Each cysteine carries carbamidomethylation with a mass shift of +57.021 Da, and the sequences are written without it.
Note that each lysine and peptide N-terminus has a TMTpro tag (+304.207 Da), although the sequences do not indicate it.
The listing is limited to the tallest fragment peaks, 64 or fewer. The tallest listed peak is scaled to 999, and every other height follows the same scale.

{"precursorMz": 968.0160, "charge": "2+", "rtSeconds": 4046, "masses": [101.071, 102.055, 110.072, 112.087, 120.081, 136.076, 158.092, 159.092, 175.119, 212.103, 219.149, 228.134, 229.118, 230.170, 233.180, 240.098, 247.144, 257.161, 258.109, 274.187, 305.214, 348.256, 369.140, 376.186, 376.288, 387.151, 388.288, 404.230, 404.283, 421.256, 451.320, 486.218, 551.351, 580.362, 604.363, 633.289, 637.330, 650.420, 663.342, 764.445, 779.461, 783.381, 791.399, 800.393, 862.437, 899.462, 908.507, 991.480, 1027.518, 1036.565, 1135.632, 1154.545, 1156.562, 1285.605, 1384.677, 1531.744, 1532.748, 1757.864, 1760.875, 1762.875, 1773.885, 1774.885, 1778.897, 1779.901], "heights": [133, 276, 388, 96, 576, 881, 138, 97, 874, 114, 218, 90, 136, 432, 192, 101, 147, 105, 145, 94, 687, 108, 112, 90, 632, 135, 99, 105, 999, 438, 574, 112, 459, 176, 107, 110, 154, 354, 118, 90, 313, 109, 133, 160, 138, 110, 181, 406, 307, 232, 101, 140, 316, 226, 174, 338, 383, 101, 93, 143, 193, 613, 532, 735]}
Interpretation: VFVEEQVYSEFVR [almost certain, 99%]
Monoisotopic mass: 1934.0110 Da; Mass error: +3.3 ppm; Bond coverage: 11 of 12; From protein: Retinaldehyde dehydrogenase 3 (ALDH1A3, P47895); Order taken from the database: S9-E10
Assignments: {"101.071": "imm(Q)", "102.055": "imm(E)", "112.087": "imm(R-NH3)", "120.081": "imm(F)", "136.076": "imm(Y)", "158.092": "y1-NH3", "175.119": "y1", "219.149": "FV-CO internal", "228.134": "QV internal", "229.118": "VE internal", "240.098": "EQ-H2O internal", "247.144": "FV internal", "257.161": "y2-NH3", "258.109": "EQ internal", "274.187": "y2", "305.214": "whole tag", "369.140": "EEQ-H2O internal", "376.186": "FVE internal", "376.288": "a1", "387.151": "EEQ internal", "404.230": "y3-NH3", "404.283": "b1", "421.256": "y3", "486.218": "VEEQ internal", "551.351": "b2", "637.330": "y5", "650.420": "b3", "779.461": "b4", "800.393": "y6", "899.462": "y7", "908.507": "b5", "1027.518": "y8", "1036.565": "b6", "1135.632": "b7", "1156.562": "y9", "1285.605": "y10", "1384.677": "y11", "1531.744": "y12", "1532.748": "y12 iso1"}

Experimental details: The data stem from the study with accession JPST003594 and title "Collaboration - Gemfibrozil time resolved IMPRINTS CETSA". Taxon: Homo sapiens. Sample details: strain: PC3; fraction: 8. Protein digestion was performed with trypsin. The peptide ions were fragmented by HCD; the mass spectrometer was Q Exactive.